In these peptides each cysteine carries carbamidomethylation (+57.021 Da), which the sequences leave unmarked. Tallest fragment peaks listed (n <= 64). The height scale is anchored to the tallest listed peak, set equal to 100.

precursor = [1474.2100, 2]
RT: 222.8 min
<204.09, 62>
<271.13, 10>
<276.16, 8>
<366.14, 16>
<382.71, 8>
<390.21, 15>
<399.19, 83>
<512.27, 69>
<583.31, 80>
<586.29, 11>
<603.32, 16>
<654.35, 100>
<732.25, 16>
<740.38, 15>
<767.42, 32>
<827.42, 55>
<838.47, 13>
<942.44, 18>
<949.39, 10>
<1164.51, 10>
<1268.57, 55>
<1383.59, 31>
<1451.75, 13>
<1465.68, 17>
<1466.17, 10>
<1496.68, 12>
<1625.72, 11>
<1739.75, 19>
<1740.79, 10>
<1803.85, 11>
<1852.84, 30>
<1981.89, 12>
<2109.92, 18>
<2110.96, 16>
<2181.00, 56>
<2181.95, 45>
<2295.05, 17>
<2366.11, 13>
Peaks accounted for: y2+ 276.16, y3+ 390.21, y5+ 603.32, y6+ 740.38, y7+ 827.42, y8+ 942.44, y10+ 1268.57, y11+ 1383.59, y12+ 1496.68, y13+ 1625.72, y14+ 1739.75, y15+ 1852.84, y16+ 1981.89, y17+ 2109.92, y18+ 2181.00, b2+ 271.13, b3+ 399.19, b4+ 512.27, b5+ 583.31, b6+ 654.35, b7+ 767.42, b8+ 838.47, b13+ 1451.75, y5-NH3+ 586.29, precursor-NH3++ 1465.68
Proposed peptides: {"(+42.01)-VEQIAAIAQELNELDYYDSHNVNTR": "high"}
Mods: acetylation on the N-terminus
Theoretical neutral mass: 2946.3995 Da
Explained intensity: 77%
Protein match: Alpha-actinin-4 (ACTN4, O43707)
Protein's organism: Homo sapiens
Precursor neutral mass: 2946.405 Da
Order not fixed by the main ion series: V1-E2, N21-V22, T24-R25

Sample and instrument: Organism of origin: Homo sapiens. Conditions of this sample: strain: OVISE; material: cultured cells; genotype: ARID1A mutant with tet-inducible wild-type ARID1A; treatment: vehicle (DMSO); time: 96 h; medium: RPMI 1640 with 10% fetal calf serum. The protein sample was treated with trypsin for digestion. The experiment used HCD for fragmentation.